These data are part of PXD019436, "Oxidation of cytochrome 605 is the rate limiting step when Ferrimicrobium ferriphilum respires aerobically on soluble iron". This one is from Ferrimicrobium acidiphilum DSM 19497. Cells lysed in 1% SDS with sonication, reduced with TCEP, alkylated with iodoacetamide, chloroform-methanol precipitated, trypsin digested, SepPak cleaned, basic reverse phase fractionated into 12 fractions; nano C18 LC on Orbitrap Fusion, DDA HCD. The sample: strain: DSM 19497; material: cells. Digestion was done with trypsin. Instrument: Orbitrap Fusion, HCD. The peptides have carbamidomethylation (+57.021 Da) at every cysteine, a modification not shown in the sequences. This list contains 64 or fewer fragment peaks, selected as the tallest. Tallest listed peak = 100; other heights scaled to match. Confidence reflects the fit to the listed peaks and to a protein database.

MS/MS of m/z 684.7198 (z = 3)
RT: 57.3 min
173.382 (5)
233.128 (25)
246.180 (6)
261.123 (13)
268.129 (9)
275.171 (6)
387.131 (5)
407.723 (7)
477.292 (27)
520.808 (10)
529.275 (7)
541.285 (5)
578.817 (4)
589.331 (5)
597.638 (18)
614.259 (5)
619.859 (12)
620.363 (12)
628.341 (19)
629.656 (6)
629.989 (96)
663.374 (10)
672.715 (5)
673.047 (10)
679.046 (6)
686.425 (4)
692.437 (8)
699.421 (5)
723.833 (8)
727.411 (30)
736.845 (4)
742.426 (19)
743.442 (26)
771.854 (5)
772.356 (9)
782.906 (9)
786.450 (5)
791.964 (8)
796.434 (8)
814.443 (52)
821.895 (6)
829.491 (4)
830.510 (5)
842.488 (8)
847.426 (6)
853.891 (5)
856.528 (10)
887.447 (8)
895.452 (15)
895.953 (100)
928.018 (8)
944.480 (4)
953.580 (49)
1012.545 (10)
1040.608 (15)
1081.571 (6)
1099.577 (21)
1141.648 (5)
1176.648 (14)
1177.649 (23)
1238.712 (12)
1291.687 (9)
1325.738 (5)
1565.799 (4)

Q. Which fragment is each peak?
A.
275.171,y3 +GAK
686.425,y7
743.442,y8 +G
856.528,y9 +L
953.580,y10 +P
477.292,y10^2+
1040.608,y11 +S
520.808,y11^2+
1141.648,y12 +T
1238.712,y13 +P
619.859,y13^2+
1325.738,y14 +S
663.374,y14^2+
529.275,b5
628.341,b6 +V
727.411,b7 +V
814.443,b8 +S
407.723,b8^2+
1012.545,b10 +PT
1099.577,b11 +S
796.434,b8-18
1081.571,b11-18
541.285,b11-18^2+
1291.687,b13-18
786.450,a8
679.046,precursor-17^3+
620.363,y13^2+ iso1

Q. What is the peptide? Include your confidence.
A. RSGVEVVSPTSPLGQALVGAK (prob. 99%)

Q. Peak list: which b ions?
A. b5, b6, b7, b8, b10 and b11.

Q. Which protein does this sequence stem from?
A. Transcription elongation factor GreA (greA, A0A0D8FW35), residues 116 to 136.